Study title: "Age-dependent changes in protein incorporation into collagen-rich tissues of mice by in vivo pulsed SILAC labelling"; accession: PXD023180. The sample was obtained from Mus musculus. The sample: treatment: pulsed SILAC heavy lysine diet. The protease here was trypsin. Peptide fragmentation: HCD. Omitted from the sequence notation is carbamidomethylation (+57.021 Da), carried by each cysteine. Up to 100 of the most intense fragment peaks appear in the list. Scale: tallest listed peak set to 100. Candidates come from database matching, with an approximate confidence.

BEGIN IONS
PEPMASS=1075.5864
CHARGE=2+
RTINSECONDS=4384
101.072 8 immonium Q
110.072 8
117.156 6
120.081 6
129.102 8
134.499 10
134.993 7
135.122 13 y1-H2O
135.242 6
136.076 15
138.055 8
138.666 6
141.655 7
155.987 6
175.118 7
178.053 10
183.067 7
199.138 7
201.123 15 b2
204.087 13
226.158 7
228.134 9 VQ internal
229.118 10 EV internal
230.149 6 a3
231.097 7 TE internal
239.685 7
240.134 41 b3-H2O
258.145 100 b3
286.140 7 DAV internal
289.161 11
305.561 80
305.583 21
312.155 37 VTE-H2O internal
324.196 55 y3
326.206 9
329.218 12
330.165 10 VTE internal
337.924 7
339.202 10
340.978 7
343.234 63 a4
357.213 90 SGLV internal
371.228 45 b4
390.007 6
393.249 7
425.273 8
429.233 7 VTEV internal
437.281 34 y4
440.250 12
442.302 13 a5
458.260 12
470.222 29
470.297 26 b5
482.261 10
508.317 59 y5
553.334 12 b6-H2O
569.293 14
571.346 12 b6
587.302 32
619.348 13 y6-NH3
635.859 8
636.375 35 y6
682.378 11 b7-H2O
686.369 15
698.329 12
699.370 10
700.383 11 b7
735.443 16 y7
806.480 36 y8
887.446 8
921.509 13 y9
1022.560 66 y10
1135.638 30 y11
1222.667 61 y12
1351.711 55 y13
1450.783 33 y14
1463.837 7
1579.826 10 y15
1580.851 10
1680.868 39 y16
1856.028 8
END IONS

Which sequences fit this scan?
ISGLVTEVESLTDAVQALGNK(+6.02) [0.99]

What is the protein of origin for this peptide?
Isoform 2 of Inhibitor of nuclear factor kappa-B kinase-interacting protein (Ikbip, Q9DBZ1-2), residues 179 to 199.

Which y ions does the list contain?
y3, y4, y5, y6, y7, y8, y9, y10, y11, y12, y13, y14, y15 and y16.

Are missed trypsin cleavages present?
Zero.